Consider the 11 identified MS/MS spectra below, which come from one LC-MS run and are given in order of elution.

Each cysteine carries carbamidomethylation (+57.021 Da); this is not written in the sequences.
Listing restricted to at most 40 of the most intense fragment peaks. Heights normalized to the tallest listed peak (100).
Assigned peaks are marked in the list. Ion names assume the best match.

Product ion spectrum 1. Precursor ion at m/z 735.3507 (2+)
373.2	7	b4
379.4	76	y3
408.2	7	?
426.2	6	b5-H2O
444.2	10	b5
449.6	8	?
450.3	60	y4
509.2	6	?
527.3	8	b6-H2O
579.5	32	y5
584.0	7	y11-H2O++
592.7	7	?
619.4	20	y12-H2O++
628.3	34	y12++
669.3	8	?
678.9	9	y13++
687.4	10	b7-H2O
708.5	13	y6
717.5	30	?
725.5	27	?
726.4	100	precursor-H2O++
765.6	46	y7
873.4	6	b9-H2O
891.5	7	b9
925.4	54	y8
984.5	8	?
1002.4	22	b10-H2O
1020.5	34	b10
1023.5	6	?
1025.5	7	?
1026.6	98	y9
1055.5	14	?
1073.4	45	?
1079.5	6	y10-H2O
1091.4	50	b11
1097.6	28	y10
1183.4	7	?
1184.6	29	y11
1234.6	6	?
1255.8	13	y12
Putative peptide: ITASATCGEEAPTR[+6.0201]
Chance of being right: 99%
Theoretical neutral mass: 1468.6923 Da | Error: -3.7 ppm | Protein match: Laminin subunit alpha-5 (Lama5, Q61001) | Position in protein: 63-76 | Residues whose order the peaks leave open: P12-R14

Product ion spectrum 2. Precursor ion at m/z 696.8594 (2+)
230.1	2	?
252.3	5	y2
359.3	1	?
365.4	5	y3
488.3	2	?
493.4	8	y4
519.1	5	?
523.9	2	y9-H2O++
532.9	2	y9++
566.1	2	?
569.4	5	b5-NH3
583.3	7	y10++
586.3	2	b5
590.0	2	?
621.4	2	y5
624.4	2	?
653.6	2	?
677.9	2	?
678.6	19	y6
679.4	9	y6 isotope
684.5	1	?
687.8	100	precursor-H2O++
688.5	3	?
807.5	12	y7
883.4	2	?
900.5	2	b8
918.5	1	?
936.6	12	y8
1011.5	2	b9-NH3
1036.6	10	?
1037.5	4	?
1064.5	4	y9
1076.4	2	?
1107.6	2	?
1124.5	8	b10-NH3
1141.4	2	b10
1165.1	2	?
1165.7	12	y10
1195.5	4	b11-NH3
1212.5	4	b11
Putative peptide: QVTQEEGQQLAR[+6.0201]
Chance of being right: 99%
Theoretical neutral mass: 1391.7100 Da | Error: -4.2 ppm | Protein match: Ras-related protein R-Ras2 (Rras2, P62071) | Position in protein: 136-147 | Residues whose order the peaks leave open: Q1-V2

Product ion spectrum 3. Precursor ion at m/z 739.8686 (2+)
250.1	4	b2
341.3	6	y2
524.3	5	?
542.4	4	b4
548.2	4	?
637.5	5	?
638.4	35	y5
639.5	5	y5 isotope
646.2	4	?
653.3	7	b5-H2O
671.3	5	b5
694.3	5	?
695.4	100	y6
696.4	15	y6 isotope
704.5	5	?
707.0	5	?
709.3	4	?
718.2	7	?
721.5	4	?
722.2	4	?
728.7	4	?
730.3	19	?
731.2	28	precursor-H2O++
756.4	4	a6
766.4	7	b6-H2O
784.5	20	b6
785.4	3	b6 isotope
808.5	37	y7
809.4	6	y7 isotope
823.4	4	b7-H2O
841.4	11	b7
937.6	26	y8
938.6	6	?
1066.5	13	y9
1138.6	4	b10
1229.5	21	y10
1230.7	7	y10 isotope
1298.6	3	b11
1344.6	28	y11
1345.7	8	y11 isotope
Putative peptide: K[+6.0201]DYEEIGPSICR[+6.0201]
Chance of being right: 99%
Theoretical neutral mass: 1477.7274 Da | Error: -3.2 ppm | Protein match: Actin-related protein 3 (Actr3, Q99JY9) | Position in protein: 398-409 | Residues whose order the peaks leave open: P8-I10

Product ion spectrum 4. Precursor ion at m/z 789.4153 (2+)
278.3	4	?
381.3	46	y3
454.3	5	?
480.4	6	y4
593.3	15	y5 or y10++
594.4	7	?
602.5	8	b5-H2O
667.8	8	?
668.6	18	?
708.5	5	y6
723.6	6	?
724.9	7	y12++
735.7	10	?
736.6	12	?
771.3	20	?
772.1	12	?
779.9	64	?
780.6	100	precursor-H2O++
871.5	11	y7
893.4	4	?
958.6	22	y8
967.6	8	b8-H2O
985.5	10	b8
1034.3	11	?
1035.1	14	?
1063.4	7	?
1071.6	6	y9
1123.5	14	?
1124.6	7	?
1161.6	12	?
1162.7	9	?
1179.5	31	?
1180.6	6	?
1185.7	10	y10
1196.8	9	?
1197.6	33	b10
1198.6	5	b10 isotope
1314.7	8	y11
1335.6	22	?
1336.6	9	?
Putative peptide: EK[+6.0201]ENLSYDLVPMK[+6.0201]
Chance of being right: 99%
Theoretical neutral mass: 1576.8210 Da | Error: -3.1 ppm | Protein match: Heat shock protein 105 kDa (Hsph1, Q61699) | Position in protein: 83-95 | Residues whose order the peaks leave open: P11-K13

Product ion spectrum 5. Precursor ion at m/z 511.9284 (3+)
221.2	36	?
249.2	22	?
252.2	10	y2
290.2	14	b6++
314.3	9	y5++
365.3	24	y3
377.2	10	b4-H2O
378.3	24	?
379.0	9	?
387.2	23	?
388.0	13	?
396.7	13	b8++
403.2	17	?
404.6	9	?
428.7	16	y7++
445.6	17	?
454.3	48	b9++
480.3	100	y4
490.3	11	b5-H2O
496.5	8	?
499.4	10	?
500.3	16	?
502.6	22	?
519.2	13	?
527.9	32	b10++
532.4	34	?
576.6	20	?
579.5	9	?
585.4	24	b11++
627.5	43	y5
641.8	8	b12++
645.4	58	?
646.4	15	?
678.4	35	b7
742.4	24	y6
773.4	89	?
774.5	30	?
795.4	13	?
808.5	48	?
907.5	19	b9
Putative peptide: GEAHLAVNDFDLAR[+6.0201]
Chance of being right: 99%
Theoretical neutral mass: 1532.7679 Da | Error: -2.9 ppm | Protein match: Peptidyl-prolyl cis-trans isomerase FKBP4 (Fkbp4, P30416) | Position in protein: 360-373 | Residues whose order the peaks leave open: G1-A6, A13-R14

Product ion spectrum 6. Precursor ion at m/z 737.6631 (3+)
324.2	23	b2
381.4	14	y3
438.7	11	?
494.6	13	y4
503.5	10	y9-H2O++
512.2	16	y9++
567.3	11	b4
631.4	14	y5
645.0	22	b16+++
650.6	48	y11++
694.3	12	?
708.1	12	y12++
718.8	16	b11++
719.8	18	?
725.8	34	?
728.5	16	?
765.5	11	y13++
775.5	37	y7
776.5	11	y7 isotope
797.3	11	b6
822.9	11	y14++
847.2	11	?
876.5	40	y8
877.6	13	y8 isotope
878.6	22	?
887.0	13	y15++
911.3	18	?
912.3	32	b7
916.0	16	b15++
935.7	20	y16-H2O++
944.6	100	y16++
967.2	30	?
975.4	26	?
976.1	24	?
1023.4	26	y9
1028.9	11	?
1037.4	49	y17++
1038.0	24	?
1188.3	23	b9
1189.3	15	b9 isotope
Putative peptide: HWDQDDDFEFTGSHLTVR[+6.0201]
Chance of being right: 99%
Theoretical neutral mass: 2209.9760 Da | Error: -3.9 ppm | Protein match: Lysine-specific histone demethylase 1A (Kdm1a, Q6ZQ88) | Position in protein: 552-569 | Residues whose order the peaks leave open: F8-E9, G12-S13, V17-R18

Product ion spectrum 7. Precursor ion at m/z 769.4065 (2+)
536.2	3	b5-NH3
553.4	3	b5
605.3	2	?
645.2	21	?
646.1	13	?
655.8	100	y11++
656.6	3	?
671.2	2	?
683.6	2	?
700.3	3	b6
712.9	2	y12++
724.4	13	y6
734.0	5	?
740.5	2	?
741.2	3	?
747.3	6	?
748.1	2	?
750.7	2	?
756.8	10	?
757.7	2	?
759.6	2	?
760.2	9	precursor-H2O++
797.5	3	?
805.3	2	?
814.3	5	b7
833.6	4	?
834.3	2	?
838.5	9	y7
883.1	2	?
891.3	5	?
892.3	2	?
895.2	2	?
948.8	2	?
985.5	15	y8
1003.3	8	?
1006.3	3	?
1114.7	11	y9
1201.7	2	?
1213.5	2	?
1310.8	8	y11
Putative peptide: INPVEFNPEFVAR[+6.0201]
Chance of being right: 99%
Theoretical neutral mass: 1536.8032 Da | Error: -3.1 ppm | Protein match: Multifunctional methyltransferase subunit TRM112-like protein (Trmt112, Q9DCG9) | Position in protein: 32-44 | Residues whose order the peaks leave open: P3-V4, P8-R13

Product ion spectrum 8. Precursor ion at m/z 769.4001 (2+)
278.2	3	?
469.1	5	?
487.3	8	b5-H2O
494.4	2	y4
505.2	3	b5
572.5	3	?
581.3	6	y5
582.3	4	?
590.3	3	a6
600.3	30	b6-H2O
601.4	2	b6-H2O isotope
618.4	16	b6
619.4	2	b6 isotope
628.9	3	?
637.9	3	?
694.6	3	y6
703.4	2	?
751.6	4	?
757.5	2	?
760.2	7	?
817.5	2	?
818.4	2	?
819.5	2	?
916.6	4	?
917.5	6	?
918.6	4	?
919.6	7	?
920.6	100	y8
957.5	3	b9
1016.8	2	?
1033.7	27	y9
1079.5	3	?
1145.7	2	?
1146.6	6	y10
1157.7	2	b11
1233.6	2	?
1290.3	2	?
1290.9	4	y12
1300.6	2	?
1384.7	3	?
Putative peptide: SCGSLLPELSLAER[+6.0201]
Chance of being right: 99%
Theoretical neutral mass: 1536.7913 Da | Error: -3.7 ppm | Protein match: Leucine-rich PPR motif-containing protein, mitochondrial (Lrpprc, Q6PB66) | Position in protein: 128-141 | Residues whose order the peaks leave open: S1-C2, G3-S4, P7-E8, A12-R14

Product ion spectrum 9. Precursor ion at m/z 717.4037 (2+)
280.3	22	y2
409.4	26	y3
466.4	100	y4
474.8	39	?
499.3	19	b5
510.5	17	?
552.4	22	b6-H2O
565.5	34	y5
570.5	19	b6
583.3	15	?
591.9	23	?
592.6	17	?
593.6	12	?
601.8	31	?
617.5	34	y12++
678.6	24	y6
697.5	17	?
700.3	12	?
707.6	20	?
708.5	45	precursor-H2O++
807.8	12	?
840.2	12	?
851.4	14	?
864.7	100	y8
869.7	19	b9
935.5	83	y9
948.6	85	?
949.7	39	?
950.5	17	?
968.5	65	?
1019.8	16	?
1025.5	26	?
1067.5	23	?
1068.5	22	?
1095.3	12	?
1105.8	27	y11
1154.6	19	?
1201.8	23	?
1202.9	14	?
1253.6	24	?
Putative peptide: SLQGLAGEIVGEVR[+6.0201]
Chance of being right: 99%
Theoretical neutral mass: 1432.7981 Da | Error: -3.7 ppm | Protein match: Regulator of microtubule dynamics protein 3 (Rmdn3, Q3UJU9) | Position in protein: 114-127 | Residues whose order the peaks leave open: S1-L2, G4-L5, G7-E8, V13-R14

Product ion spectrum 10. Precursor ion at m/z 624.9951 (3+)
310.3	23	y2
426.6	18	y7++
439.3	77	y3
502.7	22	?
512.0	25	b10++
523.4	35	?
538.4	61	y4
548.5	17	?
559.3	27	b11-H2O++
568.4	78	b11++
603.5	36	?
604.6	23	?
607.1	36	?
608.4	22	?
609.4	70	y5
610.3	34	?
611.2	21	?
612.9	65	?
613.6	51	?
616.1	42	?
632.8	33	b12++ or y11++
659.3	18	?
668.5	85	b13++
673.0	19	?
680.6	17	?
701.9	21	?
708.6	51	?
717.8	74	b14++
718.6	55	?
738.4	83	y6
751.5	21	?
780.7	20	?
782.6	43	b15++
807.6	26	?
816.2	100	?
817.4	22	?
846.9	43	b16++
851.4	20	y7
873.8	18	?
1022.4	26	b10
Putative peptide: SASINHLLDALEAVEER[+6.0201]
Chance of being right: 99%
Theoretical neutral mass: 1871.9684 Da | Error: -2.6 ppm | Protein match: Tumor necrosis factor receptor superfamily member 10B (Tnfrsf10b, Q9QZM4) | Position in protein: 330-346 | Residues whose order the peaks leave open: S1-A10

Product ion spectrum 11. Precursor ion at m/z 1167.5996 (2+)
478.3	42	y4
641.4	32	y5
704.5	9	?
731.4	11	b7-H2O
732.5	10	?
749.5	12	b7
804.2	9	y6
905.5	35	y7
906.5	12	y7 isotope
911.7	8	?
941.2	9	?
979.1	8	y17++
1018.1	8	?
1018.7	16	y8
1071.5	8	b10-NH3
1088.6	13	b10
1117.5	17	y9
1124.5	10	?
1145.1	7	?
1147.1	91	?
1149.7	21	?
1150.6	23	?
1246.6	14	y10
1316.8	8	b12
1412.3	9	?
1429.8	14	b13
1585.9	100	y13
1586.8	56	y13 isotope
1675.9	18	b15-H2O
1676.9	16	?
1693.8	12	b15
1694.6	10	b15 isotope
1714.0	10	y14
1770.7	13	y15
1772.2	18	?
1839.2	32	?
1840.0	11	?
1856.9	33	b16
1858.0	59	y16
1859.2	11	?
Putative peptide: TYLVSGQPLEEVITYYPPMK[+6.0201]
Chance of being right: 99%
Theoretical neutral mass: 2333.1961 Da | Error: -4.9 ppm | Protein match: Prostaglandin E synthase 2 (Ptges2, Q8BWM0) | Position in protein: 173-192 | Residues whose order the peaks leave open: T1-L3, P8-E10, P17-K20

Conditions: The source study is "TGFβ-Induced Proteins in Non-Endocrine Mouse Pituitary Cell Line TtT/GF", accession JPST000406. This one is from Mus musculus. TtT/GF cells SILAC-labelled (light Arg/Lys vs 13C6 Arg/Lys); vehicle (light) mixed with TGFβ or SB431542 (heavy) samples; proteins fractionated into about 24 fractions; LC-MS/MS on LTQ Orbitrap. The sample: strain: TtT/GF; material: cultured cells; silac mix: vehicle (light) and TGFβ (heavy); fraction: fraction 4. The proteins were cleaved with trypsin. What were the spectra measured on? LTQ Orbitrap. Fragment m/z values are accurate only to about 0.5.